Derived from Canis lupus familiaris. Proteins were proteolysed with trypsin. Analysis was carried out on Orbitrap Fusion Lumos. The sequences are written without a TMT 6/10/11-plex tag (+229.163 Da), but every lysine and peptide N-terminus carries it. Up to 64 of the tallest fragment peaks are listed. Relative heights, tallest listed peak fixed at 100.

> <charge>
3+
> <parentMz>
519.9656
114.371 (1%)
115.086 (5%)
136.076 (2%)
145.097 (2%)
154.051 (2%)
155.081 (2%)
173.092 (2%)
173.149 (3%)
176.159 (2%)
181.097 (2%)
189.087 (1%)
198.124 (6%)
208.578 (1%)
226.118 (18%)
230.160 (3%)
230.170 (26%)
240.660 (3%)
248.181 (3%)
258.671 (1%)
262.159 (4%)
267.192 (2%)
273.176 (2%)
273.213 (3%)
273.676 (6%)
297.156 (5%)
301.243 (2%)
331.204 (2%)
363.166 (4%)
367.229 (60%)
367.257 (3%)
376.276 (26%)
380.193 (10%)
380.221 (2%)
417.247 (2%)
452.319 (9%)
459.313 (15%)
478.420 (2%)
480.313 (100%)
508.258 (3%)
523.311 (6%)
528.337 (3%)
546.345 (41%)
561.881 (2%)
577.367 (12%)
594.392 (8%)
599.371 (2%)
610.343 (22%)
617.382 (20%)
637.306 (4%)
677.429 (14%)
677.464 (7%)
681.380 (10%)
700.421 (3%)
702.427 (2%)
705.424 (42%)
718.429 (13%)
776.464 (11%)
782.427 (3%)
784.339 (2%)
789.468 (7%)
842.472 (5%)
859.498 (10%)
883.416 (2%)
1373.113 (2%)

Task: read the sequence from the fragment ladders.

Charge 3+ and m/z 519.9656 put the neutral mass of the precursor at 1556.875 Da.

From the C-terminus, the y series, with water plus one proton (19.018) as its origin:
y1 376.276: +357.258 = K(+229.16)
y2 523.311: +147.035 = M(+15.99)
y3 610.343: +87.032 = S
y4 681.380: +71.037 = A
y5 782.427: +101.047 = T
How far from the last y ion to MH+? 775.46 = a gap of unknown composition

b ions in order from the N-terminus, measured from a proton (1.007):
b1 367.229: +366.222 = H with the terminal +229.16
b2 480.313: +113.084 = L/I
b3 577.367: +97.054 = P
b4 705.424: +128.057 = Q
b5 776.464: +71.040 = A

Matched peptide: HIPQATASM(+15.99)K. Calculated mass: 1556.875 Da. Note that the steps do not separate L from I.

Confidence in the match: 0.99
Annotated peaks:
internal-AT-CO 145.097
internal-AT-H2O 155.081
internal-AT 173.092
internal-PQ-CO 198.124
internal-PQ 226.118
y2-CH4SO++ 230.160
cleaved tag 230.170
b2++ 240.660
y2++ 262.159
internal-PQA 297.156
b1 367.229
y1 376.276
b5-NH3++ 380.221
a2 452.319
y2-CH4SO 459.313
b2 480.313
y2 523.311
y3-CH4SO 546.345
b3 577.367
y3 610.343
y4-CH4SO 617.382
a4 677.429
y4 681.380
b4 705.424
y5-CH4SO 718.429
b5 776.464
y5 782.427
y6-CH4SO 789.468
b6-H2O 859.498